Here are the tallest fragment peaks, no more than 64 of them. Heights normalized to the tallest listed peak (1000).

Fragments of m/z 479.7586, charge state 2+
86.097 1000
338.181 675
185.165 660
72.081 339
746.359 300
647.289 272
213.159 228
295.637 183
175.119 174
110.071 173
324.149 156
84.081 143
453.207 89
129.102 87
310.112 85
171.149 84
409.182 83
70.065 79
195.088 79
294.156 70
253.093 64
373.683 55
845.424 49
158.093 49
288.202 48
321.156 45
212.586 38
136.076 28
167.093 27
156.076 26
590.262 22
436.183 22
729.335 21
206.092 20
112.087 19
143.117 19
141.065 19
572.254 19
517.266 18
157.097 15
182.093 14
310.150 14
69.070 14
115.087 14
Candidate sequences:
1. LVVGHDYR [about even]
2. IVVGHDYR [about even]
I/L variants: identical fragment masses.
Neutral mass: 957.503 Da
Annotation for the leading candidate:
- 86.097: Imm-L/I
- 338.181: y2
- 185.165: a2
- 72.081: Imm-V
- 746.359: y6
- 647.289: y5
- 213.159: b2
- 295.637: y4²⁺
- 175.119: y1
- 110.071: Imm-H
- 324.149: y5²⁺
- 453.207: y3
- 129.102: VG-CO internal
- 310.112: GHD internal
- 409.182: VGHD internal
- 195.088: GH internal
- 294.156: VGH internal
- 253.093: HD internal
- 373.683: y6²⁺
- 845.424: y7
- 158.093: y1-NH3
- 321.156: y2-NH3
- 136.076: Imm-Y
- 167.093: GH-CO internal
- 590.262: y4
- 436.183: y3-NH3
- 729.335: y6-NH3
- 112.087: Imm-R-NH3
- 572.254: y4-H2O
- 157.097: VG internal

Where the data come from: organism=Hyphomicrobium sp. MC8b. Cleaved with trypsin. Note that the instrument was Q Exactive HF.